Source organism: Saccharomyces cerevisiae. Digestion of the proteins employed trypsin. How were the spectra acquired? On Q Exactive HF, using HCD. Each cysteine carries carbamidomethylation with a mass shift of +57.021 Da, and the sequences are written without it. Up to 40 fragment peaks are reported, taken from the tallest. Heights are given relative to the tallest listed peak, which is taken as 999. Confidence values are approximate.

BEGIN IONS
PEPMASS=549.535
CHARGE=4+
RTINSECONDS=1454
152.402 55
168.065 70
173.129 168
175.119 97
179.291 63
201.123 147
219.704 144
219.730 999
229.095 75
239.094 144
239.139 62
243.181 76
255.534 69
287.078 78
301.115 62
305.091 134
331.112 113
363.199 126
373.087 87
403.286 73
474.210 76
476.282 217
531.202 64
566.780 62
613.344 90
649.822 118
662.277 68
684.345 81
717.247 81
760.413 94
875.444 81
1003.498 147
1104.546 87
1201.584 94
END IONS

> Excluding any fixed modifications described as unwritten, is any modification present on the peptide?
None to report.

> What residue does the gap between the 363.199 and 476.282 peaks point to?
The interval measures 113.083 and matches leucine or isoleucine (L/I), residue mass 113.084.

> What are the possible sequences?
1. GGNEAIKINPPTGADFHITSR (confidence 99%)

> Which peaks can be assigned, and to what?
{"y_1": 175.12, "b_3": 229.10, "int GNE": 301.12, "y_3": 363.20, "y_4": 476.28, "y_5": 613.34, "y_12^2": 649.82, "y_6": 760.41, "y_7": 875.44, "y_9": 1003.50, "y_10": 1104.55, "y_11": 1201.58}

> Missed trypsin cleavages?
Missed after K7; count 1.

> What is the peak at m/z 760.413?
The signal at m/z 760.413 is annotated y_6: the last 6 residues (FHITSR), charge 1+.

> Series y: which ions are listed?
y1, y3, y4, y5, y6, y7, y9, y10, y11 and y12.